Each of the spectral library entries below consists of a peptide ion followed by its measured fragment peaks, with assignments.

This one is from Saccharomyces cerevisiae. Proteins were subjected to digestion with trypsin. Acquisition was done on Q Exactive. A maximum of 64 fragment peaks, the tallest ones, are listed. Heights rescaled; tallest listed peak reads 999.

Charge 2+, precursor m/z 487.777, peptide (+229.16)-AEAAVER
	110.07 <48>
	112.09 <118> [imm. R-NH3]
	113.10 <30>
	115.09 <75>
	116.07 <181>
	134.08 <24>
	143.12 <22> [internal AV-CO]
	154.06 <49>
	157.11 <28> [y1-H2O]
	158.09 <189> [y1-NH3]
	171.11 <29> [internal AV]
	172.07 <38>
	173.15 <44>
	175.12 <942> [y1]
	186.15 <57>
	188.16 <39>
	201.09 <35> [internal EA]
	201.12 <31> [internal VE-CO]
	226.12 <53>
	227.10 <55>
	229.12 <51> [internal VE]
	230.17 <376> [intact tag]
	251.11 <23>
	252.10 <39>
	269.12 <128>
	272.12 <96> [internal EAA]
	273.21 <101> [a1]
	277.18 <21>
	287.14 <129> [y2-NH3]
	301.21 <122> [b1]
	304.16 <60> [y2]
	343.16 <35>
	359.21 <29>
	368.19 <24>
	371.19 <25> [internal EAAV]
	376.28 <25>
	386.20 <49> [y3-NH3]
	402.26 <80> [a2]
	403.23 <36> [y3]
	417.21 <28>
	418.21 <29>
	430.25 <242> [b2]
	457.24 <24> [y4-NH3]
	473.29 <68> [a3]
	474.27 <39> [y4]
	478.77 <25> [p-H2O^2]
	479.29 <37>
	501.29 <503> [b3]
	544.33 <142> [a4]
	545.30 <249> [y5]
	572.32 <999> [b4]
	643.40 <82> [a5]
	671.39 <323> [b5]
	674.35 <112> [y6]
	745.38 <123>
	772.44 <35> [a6]
	799.40 <41>
	800.44 <115> [b6]
	802.41 <112>
	816.42 <174>
	817.42 <291>
	819.43 <421>
	820.43 <475>
	820.48 <23>
Confidence: confident, 99%

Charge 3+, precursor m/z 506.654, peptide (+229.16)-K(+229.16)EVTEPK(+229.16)
	110.07 <672>
	112.09 <65>
	136.08 <65>
	141.10 <79>
	156.08 <839>
	158.09 <57>
	169.10 <85>
	173.15 <61>
	175.12 <216>
	176.16 <75>
	186.15 <67>
	188.16 <91>
	230.17 <999> [intact tag]
	248.18 <61>
	280.22 <157>
	315.20 <59>
	315.26 <62>
	316.20 <125>
	318.21 <77>
	343.25 <95>
	344.74 <329>
	358.74 <565> [b2^2]
	376.28 <270> [y1]
	394.28 <202>
	408.27 <192> [b3^2]
	436.78 <61>
	444.80 <150>
	457.30 <59>
	458.80 <179> [b4^2]
	473.33 <905> [y2]
	500.65 <89> [p-H2O^3]
	509.32 <259>
	523.32 <318> [b5^2]
	559.35 <65>
	571.85 <64> [b6^2]
	580.85 <58>
	584.36 <90> [y3-H2O]
	587.43 <66> [b1]
	602.37 <60> [y3]
	644.90 <100>
	658.41 <58>
	667.36 <57>
	671.91 <66>
	680.42 <325>
	680.92 <742>
	686.37 <226>
	703.42 <190> [y4]
	716.47 <114> [b2]
	743.39 <310>
	802.49 <90> [y5]
	815.54 <78> [b3]
	828.48 <114>
	887.50 <74>
	888.51 <128>
	890.52 <60>
	891.51 <75>
	916.59 <61> [b4]
	931.53 <86> [y6]
	1017.64 <118> [a5]
	1045.63 <176> [b5]
	1201.71 <76>
	1203.70 <163>
	1207.72 <112>
	1209.72 <79>
Confidence: confident, 99%

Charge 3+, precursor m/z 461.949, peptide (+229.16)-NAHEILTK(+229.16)
	110.07 <594> [imm. H]
	112.11 <60>
	120.08 <647>
	133.06 <69>
	136.08 <203>
	136.09 <131>
	156.08 <64>
	169.13 <60>
	173.15 <84>
	175.12 <152>
	176.16 <66>
	183.11 <63>
	197.13 <64>
	198.63 <97>
	215.14 <67>
	225.12 <101>
	228.51 <105>
	230.17 <999> [intact tag]
	247.11 <68>
	262.66 <357>
	276.66 <388> [b3^2]
	280.13 <74>
	315.26 <176>
	327.18 <62>
	337.15 <88>
	338.21 <263>
	341.18 <301> [b4^2]
	343.26 <592>
	344.21 <118> [b1]
	349.19 <73>
	359.03 <148>
	376.28 <572> [y1]
	377.24 <62>
	387.26 <100> [a2]
	400.28 <70>
	405.73 <328>
	411.79 <160>
	415.25 <396> [b2]
	424.25 <94>
	446.25 <61>
	453.23 <77>
	456.34 <319>
	473.33 <66>
	477.32 <279> [y2]
	489.33 <118>
	492.27 <161>
	513.36 <325>
	519.32 <85>
	531.30 <68>
	549.29 <407>
	552.31 <178> [b3]
	565.32 <75>
	586.34 <294>
	590.41 <250> [y3]
	599.41 <171>
	627.40 <701>
	652.33 <332>
	680.33 <308>
	703.49 <61> [y4]
	719.44 <61>
	764.45 <71>
	767.46 <85>
	809.51 <230>
	901.56 <60>
Confidence: confident, 99%